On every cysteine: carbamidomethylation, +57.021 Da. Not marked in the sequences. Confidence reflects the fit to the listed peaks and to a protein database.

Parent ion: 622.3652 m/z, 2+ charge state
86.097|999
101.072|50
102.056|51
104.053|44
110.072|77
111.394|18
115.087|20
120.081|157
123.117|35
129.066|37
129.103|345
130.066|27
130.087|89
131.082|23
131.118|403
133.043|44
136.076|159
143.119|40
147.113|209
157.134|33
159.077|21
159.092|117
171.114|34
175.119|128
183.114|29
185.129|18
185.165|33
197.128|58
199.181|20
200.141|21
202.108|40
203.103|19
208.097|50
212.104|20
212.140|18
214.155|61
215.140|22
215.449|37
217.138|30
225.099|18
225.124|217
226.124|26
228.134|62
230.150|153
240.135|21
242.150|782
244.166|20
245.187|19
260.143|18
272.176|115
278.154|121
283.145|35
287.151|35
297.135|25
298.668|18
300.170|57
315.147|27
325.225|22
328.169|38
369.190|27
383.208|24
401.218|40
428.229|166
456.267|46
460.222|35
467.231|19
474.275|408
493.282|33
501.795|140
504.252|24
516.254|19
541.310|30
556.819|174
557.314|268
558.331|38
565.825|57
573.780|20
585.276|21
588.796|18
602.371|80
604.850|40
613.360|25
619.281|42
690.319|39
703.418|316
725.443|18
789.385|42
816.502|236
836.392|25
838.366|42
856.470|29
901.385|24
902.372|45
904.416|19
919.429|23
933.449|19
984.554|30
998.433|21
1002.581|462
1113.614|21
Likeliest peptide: IQWITKPVMK - very strong, 99%
Modifications: none
Molecular formula: C59H98N14O13S
Monoisotopic mass: 1242.7159 Da
Precursor error: -0.0 ppm
Matched intensity: 71%
Bonds covered: 8 of 9
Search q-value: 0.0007
Neutral mass: 1242.716 Da
Ions assigned: [(86.097, "immonium L/I"), (242.150, "b2+"), (1002.581, "y8+"), (474.275, "y4+"), (129.103, "y1-H2O+"), (703.418, "y6+"), (557.314, "y9-NH3++"), (816.502, "y7+"), (225.124, "b2-NH3+"), (147.113, "y1+"), (556.819, "y9-H2O++"), (428.229, "b3+"), (230.150, "internal-TK"), (501.795, "y8++"), (278.154, "y2+"), (159.092, "immonium W"), (272.176, "internal-WI-CO"), (130.087, "y1-NH3+"), (602.371, "y5+"), (214.155, "a2+"), (197.128, "internal-PV"), (300.170, "internal-WI"), (565.825, "y9++"), (101.072, "immonium Q"), (456.267, "y4-H2O+"), (104.053, "immonium M"), (401.218, "internal-WIT"), (328.169, "internal-PVM"), (287.151, "internal-QW-CO"), (493.282, "y8-NH3++"), (541.310, "b4+"), (315.147, "internal-QW"), (613.360, "parent-H2O++"), (383.208, "internal-WIT-H2O"), (215.140, "internal-IT"), (325.225, "internal-KPV"), (1113.614, "y9-NH3+"), (260.143, "y2-H2O+"), (212.140, "internal-TK-H2O")]

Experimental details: The sample under study is from Ectocarpus siliculosus. Sample conditions: strain: Ec32; material: histones from isolated nuclei; extract: acid-extracted histones, SDS-PAGE gel band, protease digest. Digest: trypsin. Spectra were recorded on Q Exactive HF-X using HCD fragmentation.